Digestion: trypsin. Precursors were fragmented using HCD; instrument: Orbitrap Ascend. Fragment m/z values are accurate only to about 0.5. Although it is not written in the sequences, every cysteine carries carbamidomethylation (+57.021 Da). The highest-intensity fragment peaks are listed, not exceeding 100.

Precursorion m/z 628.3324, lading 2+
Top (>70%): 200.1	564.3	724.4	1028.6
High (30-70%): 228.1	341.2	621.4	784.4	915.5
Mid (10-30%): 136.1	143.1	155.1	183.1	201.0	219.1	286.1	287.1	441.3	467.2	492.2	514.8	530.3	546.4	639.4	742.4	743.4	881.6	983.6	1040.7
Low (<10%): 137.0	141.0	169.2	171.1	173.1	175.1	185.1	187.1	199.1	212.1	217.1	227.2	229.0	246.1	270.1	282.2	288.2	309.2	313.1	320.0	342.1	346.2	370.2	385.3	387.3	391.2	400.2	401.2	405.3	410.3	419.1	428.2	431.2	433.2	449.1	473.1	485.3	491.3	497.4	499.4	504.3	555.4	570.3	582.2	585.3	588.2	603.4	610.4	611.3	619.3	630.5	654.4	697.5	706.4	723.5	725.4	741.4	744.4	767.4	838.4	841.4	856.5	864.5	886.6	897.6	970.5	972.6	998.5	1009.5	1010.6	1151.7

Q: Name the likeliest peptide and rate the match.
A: NILMYGPPGTGK(+8.01)
Match confidence: 99%

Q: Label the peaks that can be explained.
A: Y immonium (136.1), y(1) (155.1), a(2) (200.1), y(2) (212.1), b(2) (228.1), b(3) (341.2), y(4) (370.2), y(5) (467.2), y(10)++ (514.8), y(6) (564.3), y(7)-H2O (603.4), precursor-H2O++ (619.3), y(7) (621.4), y(8)-NH3 (767.4), y(8) (784.4), y(9) (915.5), y(10) (1028.6)

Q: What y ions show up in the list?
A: y1, y2, y4, y5, y6, y7, y8, y9 and y10.

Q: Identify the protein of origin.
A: ATPase family AAA domain-containing protein 3A (ATAD3A, Q9NVI7), residues 347 to 358.

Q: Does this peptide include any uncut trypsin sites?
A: Zero missed sites.